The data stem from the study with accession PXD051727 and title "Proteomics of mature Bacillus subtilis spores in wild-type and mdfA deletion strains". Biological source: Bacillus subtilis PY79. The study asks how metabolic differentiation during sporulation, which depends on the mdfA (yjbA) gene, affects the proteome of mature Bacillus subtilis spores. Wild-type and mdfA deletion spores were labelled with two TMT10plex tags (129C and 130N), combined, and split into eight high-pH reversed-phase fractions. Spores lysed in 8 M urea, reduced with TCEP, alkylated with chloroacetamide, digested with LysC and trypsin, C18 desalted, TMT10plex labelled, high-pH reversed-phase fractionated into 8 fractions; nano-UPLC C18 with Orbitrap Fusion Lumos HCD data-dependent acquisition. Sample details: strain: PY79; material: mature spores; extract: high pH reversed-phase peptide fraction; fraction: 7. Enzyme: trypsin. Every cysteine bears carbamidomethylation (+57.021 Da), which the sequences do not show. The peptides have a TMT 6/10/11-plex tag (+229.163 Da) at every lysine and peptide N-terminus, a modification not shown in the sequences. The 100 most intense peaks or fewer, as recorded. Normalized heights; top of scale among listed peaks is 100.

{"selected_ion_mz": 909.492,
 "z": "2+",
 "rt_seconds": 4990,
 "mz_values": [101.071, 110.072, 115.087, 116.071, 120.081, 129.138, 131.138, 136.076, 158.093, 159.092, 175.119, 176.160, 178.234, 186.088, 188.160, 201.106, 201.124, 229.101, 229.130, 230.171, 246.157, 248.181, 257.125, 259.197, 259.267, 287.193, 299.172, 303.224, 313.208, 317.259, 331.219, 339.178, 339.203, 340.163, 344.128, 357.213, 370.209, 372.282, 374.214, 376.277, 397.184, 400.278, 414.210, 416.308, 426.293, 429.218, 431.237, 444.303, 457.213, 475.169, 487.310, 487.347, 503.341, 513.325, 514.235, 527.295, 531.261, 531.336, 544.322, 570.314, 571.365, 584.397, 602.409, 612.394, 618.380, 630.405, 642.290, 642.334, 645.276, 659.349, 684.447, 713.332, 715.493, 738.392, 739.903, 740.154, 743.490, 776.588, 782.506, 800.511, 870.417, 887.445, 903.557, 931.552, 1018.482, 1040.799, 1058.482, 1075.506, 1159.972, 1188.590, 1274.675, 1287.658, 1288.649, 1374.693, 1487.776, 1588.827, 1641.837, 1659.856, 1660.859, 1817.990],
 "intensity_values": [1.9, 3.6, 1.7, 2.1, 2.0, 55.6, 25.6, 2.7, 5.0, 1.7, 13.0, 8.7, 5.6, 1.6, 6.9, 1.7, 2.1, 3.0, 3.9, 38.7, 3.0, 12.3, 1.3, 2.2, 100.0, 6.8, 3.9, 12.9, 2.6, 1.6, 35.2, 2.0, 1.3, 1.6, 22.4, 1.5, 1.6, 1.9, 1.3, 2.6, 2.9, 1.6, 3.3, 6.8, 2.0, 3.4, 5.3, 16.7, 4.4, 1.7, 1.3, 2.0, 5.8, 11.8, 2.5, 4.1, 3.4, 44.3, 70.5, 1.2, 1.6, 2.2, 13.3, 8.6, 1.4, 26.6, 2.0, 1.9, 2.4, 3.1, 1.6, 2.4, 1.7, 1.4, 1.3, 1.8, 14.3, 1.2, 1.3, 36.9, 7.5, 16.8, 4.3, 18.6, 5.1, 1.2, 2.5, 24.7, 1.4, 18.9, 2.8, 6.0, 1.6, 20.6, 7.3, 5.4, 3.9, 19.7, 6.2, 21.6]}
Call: TISVIGMPMDLGQAR, 99%
Calculated monoisotopic mass: 1816.9742 Da | Intensity explained: 74% | Bonds covered: 13 of 14 | Protein: Arginase (rocF, P39138) | Protein positions: 4-18 | Species: Bacillus subtilis | Residues the ladder does not order: P8-M9
Assignments:
101.071	imm Q
129.138	tag reporter
131.138	tag reporter
158.093	y1-17
175.119	y1
186.088	int. GQ
201.106	int. MP-28
201.124	int. IS
229.101	int. MP
229.130	y2-17
230.171	cleaved tag
246.157	y2
257.125	int. GQA
299.172	int. LGQ
303.224	a1
331.219	b1
344.128	int. PMD
357.213	int. SVIG
370.209	int. LGQA
374.214	y3
414.210	y4-17
416.308	a2
426.293	b2-18
431.237	y4
444.303	b2
457.213	int. PMDL
475.169	int. MPMD
503.341	a3
513.325	b3-18
514.235	int. PMDLG
527.295	y5-17
531.336	b3
544.322	y5
602.409	a4
612.394	b4-18
630.405	b4
642.290	int. PMDLGQ
659.349	y6
715.493	a5
743.490	b5
782.506	b6-18
800.511	b6
870.417	y8-17
887.445	y8
903.557	a7
931.552	b7
1018.482	y9
1058.482	y10-17
1075.506	y10
1188.590	y11
1274.675	b10
1287.658	y12
1374.693	y13
1487.776	y14
1817.990	precursor